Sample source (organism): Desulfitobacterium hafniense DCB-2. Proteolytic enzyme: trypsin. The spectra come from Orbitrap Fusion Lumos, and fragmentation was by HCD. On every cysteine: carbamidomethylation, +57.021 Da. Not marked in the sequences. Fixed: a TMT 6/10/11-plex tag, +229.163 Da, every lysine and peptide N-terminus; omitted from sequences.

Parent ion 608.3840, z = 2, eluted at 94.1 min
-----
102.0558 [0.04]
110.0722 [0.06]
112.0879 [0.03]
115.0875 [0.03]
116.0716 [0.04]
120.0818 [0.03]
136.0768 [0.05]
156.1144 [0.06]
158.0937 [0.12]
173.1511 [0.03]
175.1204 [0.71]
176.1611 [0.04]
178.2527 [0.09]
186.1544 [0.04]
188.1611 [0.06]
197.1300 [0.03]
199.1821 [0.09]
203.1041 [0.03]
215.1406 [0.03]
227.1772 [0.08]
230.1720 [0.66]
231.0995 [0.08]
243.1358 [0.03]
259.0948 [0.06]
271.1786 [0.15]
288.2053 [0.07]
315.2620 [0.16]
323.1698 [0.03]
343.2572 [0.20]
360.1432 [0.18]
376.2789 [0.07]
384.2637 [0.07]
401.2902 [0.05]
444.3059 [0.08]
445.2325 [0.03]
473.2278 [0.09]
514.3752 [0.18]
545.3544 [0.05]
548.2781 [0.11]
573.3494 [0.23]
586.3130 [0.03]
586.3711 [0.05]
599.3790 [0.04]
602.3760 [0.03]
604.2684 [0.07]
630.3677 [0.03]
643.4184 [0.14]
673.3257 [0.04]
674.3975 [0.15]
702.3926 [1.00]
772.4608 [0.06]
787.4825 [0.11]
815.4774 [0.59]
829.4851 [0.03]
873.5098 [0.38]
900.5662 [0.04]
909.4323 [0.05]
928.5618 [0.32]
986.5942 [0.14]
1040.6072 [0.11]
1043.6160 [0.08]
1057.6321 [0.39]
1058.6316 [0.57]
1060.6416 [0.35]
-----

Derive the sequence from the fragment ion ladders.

Precursor m/z 608.3840 at 2+ works out to 1214.753 Da neutral mass.

Reading from the C-terminal end, the y series starts at water plus a proton (19.018):
y1 175.1204: +156.1026 = R
y2 288.2053: +113.0849 = L/I
y3 401.2902: +113.0849 = L/I
y4 514.3752: +113.0850 = L/I
y5 643.4184: +129.0432 = E
y6 772.4608: +129.0424 = E
y7 873.5098: +101.0490 = T
MH+ exceeds the last y ion by 342.25, corresponding to L/I with the terminal +229.16

b ladder, read from the N-terminal end, beginning with a proton (1.007):
b1 343.2572: +342.2499 = L/I with the terminal +229.16
b2 444.3059: +101.0487 = T
b3 573.3494: +129.0435 = E
b4 702.3926: +129.0432 = E
b5 815.4774: +113.0848 = L/I
b6 928.5618: +113.0844 = L/I
Delta mass, final b ion to full peptide (MH+ minus water): 269.19 = a gap consistent with L/I + R

The assignment is ITEEILLR, and calculation gives its mass as 1214.744 Da. The ladders do not distinguish L from I.

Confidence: firm
Marked peaks:
* 702.3926 = b4
* 175.1204 = y1
* 230.1720 = cleaved tag
* 815.4774 = b5
* 873.5098 = y7
* 928.5618 = b6
* 573.3494 = b3
* 343.2572 = b1
* 514.3752 = y4
* 360.1432 = int. TEE
* 315.2620 = a1
* 271.1786 = y2-17
* 674.3975 = a4
* 643.4184 = y5
* 158.0937 = y1-17
* 787.4825 = a5
* 473.2278 = int. TEEI
* 199.1821 = int. IL-28
* 444.3059 = b2
* 231.0995 = int. TE
* 227.1772 = int. IL
* 288.2053 = y2
* 384.2637 = y3-17
* 772.4608 = y6
* 259.0948 = int. EE
* 401.2902 = y3
* 545.3544 = a3
* 900.5662 = a6
* 599.3790 = p-18^2+
* 102.0558 = imm E
* 203.1041 = int. TE-28
* 215.1406 = int. EI-28
* 243.1358 = int. EI
* 112.0879 = imm R-17